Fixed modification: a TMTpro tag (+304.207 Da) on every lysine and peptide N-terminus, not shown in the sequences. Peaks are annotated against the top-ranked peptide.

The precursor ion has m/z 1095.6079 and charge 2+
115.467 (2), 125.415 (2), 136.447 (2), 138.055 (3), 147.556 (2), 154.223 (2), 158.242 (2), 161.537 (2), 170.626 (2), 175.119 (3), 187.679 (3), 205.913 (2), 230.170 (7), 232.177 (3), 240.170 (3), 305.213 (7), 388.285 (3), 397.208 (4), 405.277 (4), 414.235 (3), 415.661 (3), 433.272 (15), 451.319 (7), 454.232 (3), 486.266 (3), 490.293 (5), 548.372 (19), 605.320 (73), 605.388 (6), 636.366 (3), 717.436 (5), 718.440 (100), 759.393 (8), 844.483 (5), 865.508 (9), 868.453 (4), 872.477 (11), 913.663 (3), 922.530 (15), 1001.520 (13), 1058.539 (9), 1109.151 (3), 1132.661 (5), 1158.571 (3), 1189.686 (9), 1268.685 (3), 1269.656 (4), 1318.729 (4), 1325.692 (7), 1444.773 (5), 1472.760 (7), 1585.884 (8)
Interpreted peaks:
- y4, 718.440
- b3, 605.320
- y2, 548.372
- b1, 433.272
- y6, 922.530
- b7, 1001.520
- b6, 872.477
- y9, 1189.686
- b8, 1058.539
- y5, 865.508
- y13, 1585.884
- b5, 759.393
- tag ion, 305.213
- b12, 1472.760
- b11, 1325.692
- y1, 451.319
- y3, 605.388
- y8, 1132.661
- b2, 490.293
- a12, 1444.773
- a6, 844.483
- a1, 405.277
- y10, 1318.729
- internal PGIE, 397.208
- b10, 1268.685
- internal PGIEG, 454.232
Peptide candidates:
  QGDPGIEGPIGFP[Oxidation]GPK, probable, 90%
Modifications: oxidation on P13
Molecular formula: C87[13C]14H158N20[15N]4O29
Calculated mass: 2189.1978 Da
Matched intensity: 83%
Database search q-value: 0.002
From protein: Collagen alpha-2(VI) chain (Col6a2, Q02788)
Species: Mus musculus
Order not shown by the fragments: P4-G5, P9-I10

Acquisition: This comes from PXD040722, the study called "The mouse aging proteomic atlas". Sample species: Mus musculus. Recorded for this sample: strain: C57BL/6J; genotype: wild type; mixed in run: ages 6, 15, 24 and 30 months. Digestion of the proteins employed trypsin. Recorded on Orbitrap Fusion Lumos.